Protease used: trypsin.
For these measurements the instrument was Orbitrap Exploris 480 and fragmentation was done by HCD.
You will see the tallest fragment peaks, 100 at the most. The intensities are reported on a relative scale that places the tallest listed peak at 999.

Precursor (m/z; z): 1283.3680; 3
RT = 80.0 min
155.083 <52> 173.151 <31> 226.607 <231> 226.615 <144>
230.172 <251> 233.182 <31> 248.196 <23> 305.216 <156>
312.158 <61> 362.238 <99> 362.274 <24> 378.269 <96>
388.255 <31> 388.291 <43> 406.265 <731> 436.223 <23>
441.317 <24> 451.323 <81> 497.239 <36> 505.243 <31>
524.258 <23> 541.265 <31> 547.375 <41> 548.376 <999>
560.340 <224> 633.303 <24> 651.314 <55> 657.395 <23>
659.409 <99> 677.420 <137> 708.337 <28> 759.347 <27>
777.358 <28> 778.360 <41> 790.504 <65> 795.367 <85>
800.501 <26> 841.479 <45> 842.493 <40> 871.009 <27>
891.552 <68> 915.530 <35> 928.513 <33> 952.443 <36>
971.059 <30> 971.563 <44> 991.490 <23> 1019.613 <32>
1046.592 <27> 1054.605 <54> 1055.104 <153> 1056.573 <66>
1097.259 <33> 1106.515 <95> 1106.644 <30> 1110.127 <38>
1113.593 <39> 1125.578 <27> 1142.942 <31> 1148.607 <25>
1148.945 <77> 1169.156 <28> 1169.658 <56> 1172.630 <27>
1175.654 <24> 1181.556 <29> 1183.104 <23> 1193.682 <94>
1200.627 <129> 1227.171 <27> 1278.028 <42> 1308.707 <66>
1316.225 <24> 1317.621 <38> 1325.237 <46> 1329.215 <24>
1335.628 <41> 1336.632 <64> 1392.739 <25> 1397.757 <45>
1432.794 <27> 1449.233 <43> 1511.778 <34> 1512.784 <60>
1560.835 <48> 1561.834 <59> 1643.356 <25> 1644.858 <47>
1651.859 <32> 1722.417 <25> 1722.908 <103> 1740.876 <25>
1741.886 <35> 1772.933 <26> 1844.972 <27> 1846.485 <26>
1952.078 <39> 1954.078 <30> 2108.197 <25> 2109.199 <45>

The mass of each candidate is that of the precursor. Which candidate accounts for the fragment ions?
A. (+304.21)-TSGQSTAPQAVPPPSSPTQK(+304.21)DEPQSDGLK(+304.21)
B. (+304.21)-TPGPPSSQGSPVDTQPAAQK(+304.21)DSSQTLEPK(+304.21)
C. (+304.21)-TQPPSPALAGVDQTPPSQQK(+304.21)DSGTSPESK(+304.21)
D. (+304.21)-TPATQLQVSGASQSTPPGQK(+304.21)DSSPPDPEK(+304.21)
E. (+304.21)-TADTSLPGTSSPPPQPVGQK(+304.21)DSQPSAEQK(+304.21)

Chosen: B ((+304.21)-TPGPPSSQGSPVDTQPAAQK(+304.21)DSSQTLEPK(+304.21)).

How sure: almost certain
Ion assignments:
m/z 548.376: y2
m/z 406.265: b1
m/z 560.340: b3
m/z 305.216: cleaved tag
m/z 677.420: y3
m/z 1200.627: b10
m/z 659.409: y3-H2O
m/z 378.269: a1
m/z 1193.682: y8
m/z 451.323: y1
m/z 891.552: y5
m/z 1308.707: y9
m/z 1056.573: b8
m/z 790.504: y4
m/z 312.158: internal PVD
m/z 1512.784: b13 M+1
m/z 1169.658: y16++ M+1
m/z 1054.605: y14++
m/z 155.083: internal PG
m/z 841.479: b6
m/z 2109.199: y14 M+1
m/z 1113.593: b9
m/z 1110.127: y15-NH3++
m/z 497.239: internal PPSSQ
m/z 915.530: internal PAAQK(+304.21)D
m/z 1741.886: b15 M+1
m/z 1511.778: b13
m/z 928.513: b7
m/z 1019.613: y6
m/z 541.265: internal PVDTQ
m/z 1106.644: y7
m/z 1169.156: y16++
m/z 871.009: y10++
m/z 1172.630: a10
m/z 800.501: internal PAAQK(+304.21)
m/z 1740.876: b15
m/z 2108.197: y14
m/z 1316.225: y19-NH3++
m/z 436.223: internal PGPPS
m/z 657.395: b4